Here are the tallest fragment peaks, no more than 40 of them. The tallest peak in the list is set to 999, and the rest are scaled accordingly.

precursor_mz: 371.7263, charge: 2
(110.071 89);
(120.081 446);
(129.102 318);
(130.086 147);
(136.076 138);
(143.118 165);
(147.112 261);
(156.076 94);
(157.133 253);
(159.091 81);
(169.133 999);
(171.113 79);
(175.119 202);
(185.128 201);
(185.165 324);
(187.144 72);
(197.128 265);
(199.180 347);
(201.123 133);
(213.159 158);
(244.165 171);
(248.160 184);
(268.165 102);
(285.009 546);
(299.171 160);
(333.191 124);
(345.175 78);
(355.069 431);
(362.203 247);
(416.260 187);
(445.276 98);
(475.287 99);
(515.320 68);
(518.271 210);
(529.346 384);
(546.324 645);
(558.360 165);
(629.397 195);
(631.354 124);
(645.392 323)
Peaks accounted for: y1 = 147.112, y2 = 248.160, y3 = 362.203, y4 = 475.287, y5 = 546.324, y6 = 645.392, b2 = 197.128, b3 = 268.165, y1-H2O = 129.102, y1-NH3 = 130.086, y3-NH3 = 345.175, a2 = 169.133, internal AIN = 299.171
Peptide candidates:
* PVAINTK (99%)
Elemental formula: C33H59N9O10; Calculated monoisotopic mass: 741.4385 Da; Error: -0.6 ppm; Bond coverage: 6 of 6; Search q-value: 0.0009; Neutral mass: 741.438 Da; Termini: one end was not made by the enzyme

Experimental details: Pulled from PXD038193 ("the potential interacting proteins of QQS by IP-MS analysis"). Sample source (organism): Arabidopsis thaliana. Sample details: material: anthers; time: flower stage 12-15; genotype: QQS overexpression (35S:QQS-GFP); extract: anti-GFP immunoprecipitation. Digestion: trypsin. The measurements used LTQ as the mass spectrometer and HCD for fragmentation.